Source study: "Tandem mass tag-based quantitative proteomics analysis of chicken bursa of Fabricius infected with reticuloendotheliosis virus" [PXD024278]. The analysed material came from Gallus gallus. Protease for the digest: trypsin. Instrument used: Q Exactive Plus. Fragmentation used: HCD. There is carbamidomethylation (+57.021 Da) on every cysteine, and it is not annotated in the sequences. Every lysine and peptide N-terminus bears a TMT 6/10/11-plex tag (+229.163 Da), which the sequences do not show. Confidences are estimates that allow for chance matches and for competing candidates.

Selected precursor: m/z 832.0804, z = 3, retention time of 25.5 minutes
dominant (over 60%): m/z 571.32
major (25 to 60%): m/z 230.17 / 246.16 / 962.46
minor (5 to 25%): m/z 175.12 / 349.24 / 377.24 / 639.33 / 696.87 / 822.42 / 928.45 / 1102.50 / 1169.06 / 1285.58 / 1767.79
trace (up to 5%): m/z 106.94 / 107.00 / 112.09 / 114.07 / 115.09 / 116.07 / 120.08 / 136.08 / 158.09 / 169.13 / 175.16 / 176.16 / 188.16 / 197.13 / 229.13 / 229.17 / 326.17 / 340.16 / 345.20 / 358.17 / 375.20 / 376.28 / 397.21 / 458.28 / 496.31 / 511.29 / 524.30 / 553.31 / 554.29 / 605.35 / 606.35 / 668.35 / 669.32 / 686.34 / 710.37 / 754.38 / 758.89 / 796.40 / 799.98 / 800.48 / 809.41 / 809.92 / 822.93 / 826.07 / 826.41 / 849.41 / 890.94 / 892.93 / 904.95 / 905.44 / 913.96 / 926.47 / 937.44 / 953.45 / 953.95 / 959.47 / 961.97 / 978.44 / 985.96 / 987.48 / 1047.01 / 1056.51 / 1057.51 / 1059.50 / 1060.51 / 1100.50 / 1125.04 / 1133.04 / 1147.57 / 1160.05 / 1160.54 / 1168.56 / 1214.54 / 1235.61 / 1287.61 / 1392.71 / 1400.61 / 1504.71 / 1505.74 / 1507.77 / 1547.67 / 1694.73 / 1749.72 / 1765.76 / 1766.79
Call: FFDANYDGKEYDPVEAR
P(correct): 99%
PTMs: only the fixed ones | Precursor error: -1.0 ppm | Matched intensity: 74% | Backbone bonds with an ion: 14 of 16 | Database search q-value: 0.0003 | Source protein: Microtubule-associated protein RP/EB family member 2 (MAPRE2, Q5ZKK1) | Residues: 157-173 | Taxon: Gallus gallus | Order not shown by the fragments: N5-Y6, P13-V14
Annotation:
| m/z | ion |
|---|---|
| 112.09 | imm. R-NH3 |
| 120.08 | imm. F |
| 136.08 | imm. Y |
| 158.09 | y(1)-NH3 |
| 169.13 | int PV-CO |
| 175.12 | y(1) |
| 197.13 | int PV |
| 229.13 | y(2)-NH3 |
| 230.17 | whole tag |
| 246.16 | y(2) |
| 326.17 | int PVE |
| 349.24 | a(1) |
| 358.17 | y(3)-NH3 |
| 375.20 | y(3) |
| 377.24 | b(1) |
| 397.21 | int PVEA |
| 496.31 | a(2) |
| 524.30 | b(2) |
| 553.31 | y(5)-H2O |
| 554.29 | y(5)-NH3 |
| 571.32 | y(5) |
| 639.33 | b(3) |
| 668.35 | y(9)^2 |
| 669.32 | y(6)-NH3 |
| 686.34 | y(6) |
| 696.87 | y(10)^2 |
| 710.37 | b(4) |
| 754.38 | y(11)^2 |
| 758.89 | b(9)^2 |
| 826.07 | parent-H2O^3 |
| 826.41 | parent-NH3^3 |
| 849.41 | y(7) |
| 892.93 | y(13)^2 |
| 904.95 | b(11)^2 |
| 928.45 | y(14)^2 |
| 953.45 | b(12)-H2O^2 |
| 953.95 | b(12)-NH3^2 |
| 962.46 | b(12)^2 |
| 978.44 | y(8) |
| 985.96 | y(15)^2 |
| 987.48 | b(6) |
| 1059.50 | y(16)^2 |
| 1060.51 | b(14)^2 |
| 1102.50 | b(7) |
| 1125.04 | b(15)^2 |
| 1507.77 | y(11) |